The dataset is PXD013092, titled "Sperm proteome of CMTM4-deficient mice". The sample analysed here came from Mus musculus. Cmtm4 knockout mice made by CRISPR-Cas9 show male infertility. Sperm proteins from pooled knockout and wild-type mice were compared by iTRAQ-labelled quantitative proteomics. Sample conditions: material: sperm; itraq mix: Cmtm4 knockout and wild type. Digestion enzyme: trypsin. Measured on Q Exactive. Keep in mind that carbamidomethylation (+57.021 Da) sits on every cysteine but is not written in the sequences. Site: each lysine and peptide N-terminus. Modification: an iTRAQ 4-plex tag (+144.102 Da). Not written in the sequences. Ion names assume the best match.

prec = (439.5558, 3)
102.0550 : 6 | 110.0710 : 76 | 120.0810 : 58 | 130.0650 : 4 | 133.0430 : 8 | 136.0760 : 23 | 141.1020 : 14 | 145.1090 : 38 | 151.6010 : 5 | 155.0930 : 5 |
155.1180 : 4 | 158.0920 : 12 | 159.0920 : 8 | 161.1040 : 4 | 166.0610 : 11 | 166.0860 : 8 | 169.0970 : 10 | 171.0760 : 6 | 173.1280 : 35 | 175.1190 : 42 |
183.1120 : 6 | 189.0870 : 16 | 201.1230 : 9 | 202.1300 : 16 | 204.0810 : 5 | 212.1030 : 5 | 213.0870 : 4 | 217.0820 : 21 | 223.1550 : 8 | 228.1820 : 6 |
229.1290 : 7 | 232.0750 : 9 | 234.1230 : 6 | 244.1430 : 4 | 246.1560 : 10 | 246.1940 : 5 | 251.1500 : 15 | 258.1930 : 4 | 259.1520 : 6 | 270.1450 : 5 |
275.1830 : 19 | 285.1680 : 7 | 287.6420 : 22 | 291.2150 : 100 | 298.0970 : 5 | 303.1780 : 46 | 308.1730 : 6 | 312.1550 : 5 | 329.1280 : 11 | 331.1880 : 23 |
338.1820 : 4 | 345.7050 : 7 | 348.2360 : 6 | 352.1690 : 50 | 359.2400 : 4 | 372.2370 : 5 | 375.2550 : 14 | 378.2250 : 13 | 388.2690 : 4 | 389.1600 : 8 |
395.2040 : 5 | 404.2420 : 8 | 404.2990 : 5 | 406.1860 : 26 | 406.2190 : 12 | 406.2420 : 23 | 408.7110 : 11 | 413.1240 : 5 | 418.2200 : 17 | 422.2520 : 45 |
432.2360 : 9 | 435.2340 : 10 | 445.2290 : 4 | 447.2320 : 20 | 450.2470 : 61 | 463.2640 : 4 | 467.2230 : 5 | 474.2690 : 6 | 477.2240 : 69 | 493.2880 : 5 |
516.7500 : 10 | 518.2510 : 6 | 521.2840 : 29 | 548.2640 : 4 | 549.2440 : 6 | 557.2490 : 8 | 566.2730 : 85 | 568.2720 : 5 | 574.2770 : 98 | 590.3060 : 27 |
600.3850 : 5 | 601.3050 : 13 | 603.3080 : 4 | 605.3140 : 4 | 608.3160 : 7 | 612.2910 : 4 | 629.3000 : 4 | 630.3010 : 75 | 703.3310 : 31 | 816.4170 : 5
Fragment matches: 133.0430 (imm C(cam)), 145.1090 (tag ion), 158.0920 (y1-NH3), 159.0920 (imm W), 175.1190 (y1), 229.1290 (y2-NH3), 246.1560 (y2), 287.6420 (y5^2), 329.1280 (internal PAC), 331.1880 (b1), 389.1600 (y3-NH3), 406.1860 (y3), 418.2200 (b2), 477.2240 (y4), 557.2490 (y5-NH3), 574.2770 (y5), 612.2910 (b4-H2O), 630.3010 (b4)
Peptide call: WSPDIPACAR
Conf.: high
PTMs: only the fixed ones
Precursor mass error: -0.7 ppm
Cleavages seen: 8 of 9
Stretches of unproven order: P3-D4